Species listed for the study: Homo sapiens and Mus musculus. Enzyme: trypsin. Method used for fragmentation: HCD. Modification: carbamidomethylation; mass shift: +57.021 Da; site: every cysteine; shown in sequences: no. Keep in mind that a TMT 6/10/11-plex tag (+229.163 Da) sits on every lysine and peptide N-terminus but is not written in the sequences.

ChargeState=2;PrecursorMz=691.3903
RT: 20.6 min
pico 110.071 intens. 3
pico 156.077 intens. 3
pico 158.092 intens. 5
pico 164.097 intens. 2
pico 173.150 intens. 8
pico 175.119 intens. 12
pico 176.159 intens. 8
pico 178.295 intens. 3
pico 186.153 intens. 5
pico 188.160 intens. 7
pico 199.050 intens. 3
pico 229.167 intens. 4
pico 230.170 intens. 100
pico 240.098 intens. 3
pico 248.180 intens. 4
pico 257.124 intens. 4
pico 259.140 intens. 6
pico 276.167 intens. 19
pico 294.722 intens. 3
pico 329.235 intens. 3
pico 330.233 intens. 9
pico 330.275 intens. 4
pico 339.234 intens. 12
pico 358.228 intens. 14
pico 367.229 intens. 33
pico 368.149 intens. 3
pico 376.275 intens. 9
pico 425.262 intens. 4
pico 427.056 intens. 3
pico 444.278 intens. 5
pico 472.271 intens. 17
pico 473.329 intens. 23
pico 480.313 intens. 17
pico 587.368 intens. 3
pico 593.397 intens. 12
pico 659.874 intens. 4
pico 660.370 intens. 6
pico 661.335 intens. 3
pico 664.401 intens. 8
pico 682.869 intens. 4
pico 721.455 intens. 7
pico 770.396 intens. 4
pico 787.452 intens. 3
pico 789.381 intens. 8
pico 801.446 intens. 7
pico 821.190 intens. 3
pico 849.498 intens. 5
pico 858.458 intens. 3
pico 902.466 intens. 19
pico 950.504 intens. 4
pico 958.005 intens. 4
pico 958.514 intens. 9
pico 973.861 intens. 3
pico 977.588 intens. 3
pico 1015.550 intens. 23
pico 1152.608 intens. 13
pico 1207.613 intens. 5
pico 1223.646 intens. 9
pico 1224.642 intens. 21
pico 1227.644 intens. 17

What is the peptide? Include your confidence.
HILQQQETR (prob. 99%)

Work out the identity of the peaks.
110.071 is imm(H), 158.092 is y_1-NH3, 175.119 is y_1, 230.170 is whole tag, 259.140 is y_2-NH3, 276.167 is y_2, 339.234 is a_1, 367.229 is b_1, 425.262 is b_5²⁺, 480.313 is b_2, 593.397 is b_3, 721.455 is b_4, 789.381 is y_6, 902.466 is y_7, 1015.550 is y_8

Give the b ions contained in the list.
b1, b2, b3, b4 and b5.

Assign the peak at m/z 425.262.
What appears at m/z 425.262 is b_5²⁺, namely the first 5 residues (HILQQ), charge 2+.

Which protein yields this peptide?
Probable helicase with zinc finger domain (HELZ, P42694, Homo sapiens), residues 684 to 692 (other genes whose proteins hold it: 1).